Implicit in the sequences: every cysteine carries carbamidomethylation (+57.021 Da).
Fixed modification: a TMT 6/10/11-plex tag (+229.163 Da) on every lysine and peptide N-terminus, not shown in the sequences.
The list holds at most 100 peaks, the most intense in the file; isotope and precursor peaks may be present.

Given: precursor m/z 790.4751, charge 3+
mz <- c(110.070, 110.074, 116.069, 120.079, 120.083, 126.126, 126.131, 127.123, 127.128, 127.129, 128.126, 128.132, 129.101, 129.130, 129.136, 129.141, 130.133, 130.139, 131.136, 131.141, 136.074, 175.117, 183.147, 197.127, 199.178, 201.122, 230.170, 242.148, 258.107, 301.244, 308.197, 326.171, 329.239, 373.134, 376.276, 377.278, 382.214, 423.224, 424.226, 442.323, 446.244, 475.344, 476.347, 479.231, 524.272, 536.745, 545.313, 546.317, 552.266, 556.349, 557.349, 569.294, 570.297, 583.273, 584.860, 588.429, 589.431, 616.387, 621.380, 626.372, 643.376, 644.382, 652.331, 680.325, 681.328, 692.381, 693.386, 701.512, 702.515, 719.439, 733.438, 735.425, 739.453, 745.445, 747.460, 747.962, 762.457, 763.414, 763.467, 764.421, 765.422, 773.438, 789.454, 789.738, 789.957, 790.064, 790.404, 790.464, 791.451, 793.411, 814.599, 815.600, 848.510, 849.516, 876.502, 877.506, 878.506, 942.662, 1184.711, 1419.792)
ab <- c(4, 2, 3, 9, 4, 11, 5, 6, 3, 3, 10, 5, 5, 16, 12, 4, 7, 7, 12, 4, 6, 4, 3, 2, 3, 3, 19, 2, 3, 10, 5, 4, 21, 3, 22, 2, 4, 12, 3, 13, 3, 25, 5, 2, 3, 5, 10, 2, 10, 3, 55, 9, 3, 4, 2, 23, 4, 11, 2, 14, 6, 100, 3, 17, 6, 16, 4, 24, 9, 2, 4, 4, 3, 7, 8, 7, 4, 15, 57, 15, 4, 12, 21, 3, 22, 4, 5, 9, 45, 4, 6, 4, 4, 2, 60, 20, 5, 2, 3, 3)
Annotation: 120.079 = immonium F; 126.126 = reporter; 126.131 = reporter; 127.123 = reporter; 127.128 = reporter; 127.129 = reporter; 128.126 = reporter; 128.132 = reporter; 129.130 = reporter; 129.136 = reporter; 129.141 = reporter; 130.133 = reporter; 130.139 = reporter; 131.136 = reporter; 131.141 = reporter; 230.170 = intact tag; 308.197 = int. LPP; 326.171 = int. PLD; 373.134 = int. DEQ; 376.276 = y1; 377.278 = y1 M+1; 423.224 = int. PPLD; 424.226 = int. PPLD M+1; 446.244 = b2; 475.344 = y2; 476.347 = y2 M+1; 545.313 = b3; 546.317 = b3 M+1; 552.266 = int. PPLDE; 583.273 = int. PLDEQ; 584.860 = y8-H2O^2; 588.429 = y3; 589.431 = y3 M+1; 680.325 = int. PPLDEQ; 681.328 = int. PPLDEQ M+1; 692.381 = b4; 693.386 = b4 M+1; 701.512 = y4; 702.515 = y4 M+1; 735.425 = a5; 747.460 = y11^2; 747.962 = y11^2 M+1; 763.414 = b5; 790.464 = p^3; 814.599 = y5; 815.600 = y5 M+1; 848.510 = a6; 849.516 = a6 M+1; 876.502 = b6; 877.506 = b6 M+1; 878.506 = b6 M+2; 942.662 = y6
Putative IDs:
* DTVFALPPLDEQILIVK - almost certain
Modifications: only the fixed ones | Molecular formula: C106[13C]8H187N21[15N]2O30 | Calculated mass: 2368.4023 Da | Bond coverage: 11 of 16 | Residues whose order the peaks leave open: D1-T2, P7-E11

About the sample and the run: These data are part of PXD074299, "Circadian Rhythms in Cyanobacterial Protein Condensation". Species sampled: Synechococcus elongatus PCC 7942 = FACHB-805. The sample: strain: PCC 7942; time: dawn; extract: insoluble pellet fraction. The protease here was trypsin. MS/MS on Orbitrap Fusion Lumos, fragmentation by HCD.